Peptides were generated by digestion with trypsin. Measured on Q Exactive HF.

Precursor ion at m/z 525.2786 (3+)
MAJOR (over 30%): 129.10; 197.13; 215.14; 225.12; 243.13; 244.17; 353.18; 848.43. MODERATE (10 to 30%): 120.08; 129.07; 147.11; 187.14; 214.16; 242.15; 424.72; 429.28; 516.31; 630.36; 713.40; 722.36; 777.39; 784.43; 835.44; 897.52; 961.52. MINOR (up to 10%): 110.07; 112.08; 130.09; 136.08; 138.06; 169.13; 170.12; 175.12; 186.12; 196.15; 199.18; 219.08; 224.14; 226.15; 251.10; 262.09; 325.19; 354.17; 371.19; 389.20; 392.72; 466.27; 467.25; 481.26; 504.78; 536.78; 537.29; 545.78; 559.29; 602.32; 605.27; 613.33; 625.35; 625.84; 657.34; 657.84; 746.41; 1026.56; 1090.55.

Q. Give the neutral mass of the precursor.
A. 1572.814 Da, found by subtracting 1.00728 from the m/z and multiplying the difference by 3.

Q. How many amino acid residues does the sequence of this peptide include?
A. It contains 14 residues.

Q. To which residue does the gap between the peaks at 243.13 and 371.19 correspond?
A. Taking the difference yields 128.06, in agreement with glutamine (Q), residue mass 128.06.

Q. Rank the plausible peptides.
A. EIQIEIAM(+15.99)NSGKPK
How sure: 99%

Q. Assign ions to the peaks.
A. 129.10 y1-H2O; 130.09 y1-NH3; 147.11 y1; 186.12 GK internal; 214.16 IQ-CO internal; 215.14 a2; 219.08 AM(+15.99) internal; 225.12 b2-H2O; 226.15 y2-H2O; 242.15 IQ internal; 243.13 b2; 244.17 y2; 262.09 M(+15.99)N internal; 353.18 b3-H2O; 371.19 b3; 389.20 y7²⁺; 392.72 y8-CH4SO²⁺; 424.72 y8²⁺; 429.28 y4; 466.27 b4-H2O; 467.25 b4-NH3; 481.26 y9²⁺; 516.31 y5; 536.78 y10-H2O²⁺; 545.78 y10²⁺; 602.32 y11²⁺; 630.36 y6; 657.34 y12-H2O²⁺; 657.84 y12-NH3²⁺; 713.40 y7-CH4SO; 777.39 y7; 784.43 y8-CH4SO; 848.43 y8; 897.52 y9-CH4SO; 961.52 y9; 1026.56 y10-CH4SO; 1090.55 y10

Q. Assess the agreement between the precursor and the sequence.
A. Calculation gives m/z 525.2800, hence an error of -2.6 ppm.

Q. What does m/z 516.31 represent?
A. m/z: 516.31 | Ion: y5 | Description: the last 5 residues (SGKPK), charge 1+

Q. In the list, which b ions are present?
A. b2 and b3.

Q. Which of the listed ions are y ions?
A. y1, y2, y4, y5, y6, y7, y8, y9, y10 and y11.